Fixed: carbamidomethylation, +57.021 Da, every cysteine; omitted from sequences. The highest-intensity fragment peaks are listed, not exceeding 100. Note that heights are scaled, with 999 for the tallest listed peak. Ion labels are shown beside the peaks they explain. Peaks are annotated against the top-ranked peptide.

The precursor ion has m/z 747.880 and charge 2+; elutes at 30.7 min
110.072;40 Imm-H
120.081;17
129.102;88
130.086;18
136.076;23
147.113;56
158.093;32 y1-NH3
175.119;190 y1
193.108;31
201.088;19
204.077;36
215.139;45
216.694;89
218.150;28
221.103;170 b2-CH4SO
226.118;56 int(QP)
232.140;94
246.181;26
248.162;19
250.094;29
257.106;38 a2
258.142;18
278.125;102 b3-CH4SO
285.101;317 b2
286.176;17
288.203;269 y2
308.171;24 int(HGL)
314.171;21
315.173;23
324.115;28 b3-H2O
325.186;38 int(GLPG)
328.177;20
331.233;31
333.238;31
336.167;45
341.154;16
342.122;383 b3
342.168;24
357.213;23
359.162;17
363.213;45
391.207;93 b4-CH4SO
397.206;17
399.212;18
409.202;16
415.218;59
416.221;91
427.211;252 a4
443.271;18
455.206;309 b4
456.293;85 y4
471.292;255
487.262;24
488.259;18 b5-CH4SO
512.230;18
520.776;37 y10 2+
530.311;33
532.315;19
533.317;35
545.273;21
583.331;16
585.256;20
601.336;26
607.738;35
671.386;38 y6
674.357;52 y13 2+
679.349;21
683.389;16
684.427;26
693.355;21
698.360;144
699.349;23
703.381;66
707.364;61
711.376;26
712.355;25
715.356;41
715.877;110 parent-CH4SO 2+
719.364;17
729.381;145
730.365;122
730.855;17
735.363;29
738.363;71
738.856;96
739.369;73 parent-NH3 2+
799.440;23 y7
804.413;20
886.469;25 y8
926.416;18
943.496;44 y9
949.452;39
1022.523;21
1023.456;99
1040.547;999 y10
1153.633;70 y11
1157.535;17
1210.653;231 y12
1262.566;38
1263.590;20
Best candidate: M(+15.99)HGLPGSQSQPALR, 99%
Modified residues: oxidation on M1
Chemical formula: C62H103N21O20S
Intensity explained: 59%
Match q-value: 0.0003
Residues the ladder does not order: S9-Q10, P11-A12

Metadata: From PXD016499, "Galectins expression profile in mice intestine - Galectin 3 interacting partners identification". The biological material was derived from Mus musculus. Experimental condition: strain: C57BL/6; material: jejunum enterocytes. Proteins were subjected to digestion with trypsin. Frag. method: HCD.